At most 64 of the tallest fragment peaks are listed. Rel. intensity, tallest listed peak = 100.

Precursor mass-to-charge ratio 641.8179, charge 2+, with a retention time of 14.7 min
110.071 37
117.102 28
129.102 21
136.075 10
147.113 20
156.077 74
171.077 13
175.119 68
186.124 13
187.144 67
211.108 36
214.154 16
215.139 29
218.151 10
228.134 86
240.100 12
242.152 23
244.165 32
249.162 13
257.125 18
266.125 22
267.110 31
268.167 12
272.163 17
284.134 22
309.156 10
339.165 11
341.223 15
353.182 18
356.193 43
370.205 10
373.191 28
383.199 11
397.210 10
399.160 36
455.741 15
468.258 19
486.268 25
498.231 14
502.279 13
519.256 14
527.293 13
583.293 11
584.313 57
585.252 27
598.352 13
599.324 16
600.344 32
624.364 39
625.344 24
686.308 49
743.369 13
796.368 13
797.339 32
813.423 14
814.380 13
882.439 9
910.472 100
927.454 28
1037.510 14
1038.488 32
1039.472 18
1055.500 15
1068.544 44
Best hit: VQQLQTSVDQH [very strong, 99%]
Elemental formula: C53H87N17O20
Precursor error: -7.9 ppm
Share of listed intensity explained: 40%
Bond coverage: 9 of 10
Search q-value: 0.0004
Neutral mass: 1281.621 Da
Stretches of unproven order: V1-Q2
Fragment matches: 228.134 b2; 156.077 y1; 686.308 y6; 356.193 b3; 110.071 immonium H; 399.160 y3; 211.108 b2-NH3; 797.339 y7-NH3; 1038.488 y9-NH3; 267.110 y2-NH3; 927.454 y8; 585.252 y5; 284.134 y2; 266.125 y2-H2O; 1055.500 y9; 498.231 y4; 519.256 y9-H2O++; 1037.510 y9-H2O; 796.368 y7-H2O; 814.380 y7; 339.165 b3-NH3; 583.293 y10-H2O++

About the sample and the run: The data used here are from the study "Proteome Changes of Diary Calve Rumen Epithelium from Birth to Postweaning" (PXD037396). Species of origin: Bos taurus. Proteolysis: trypsin. Spectra were acquired by HCD fragmentation; the instrument was Q Exactive HF.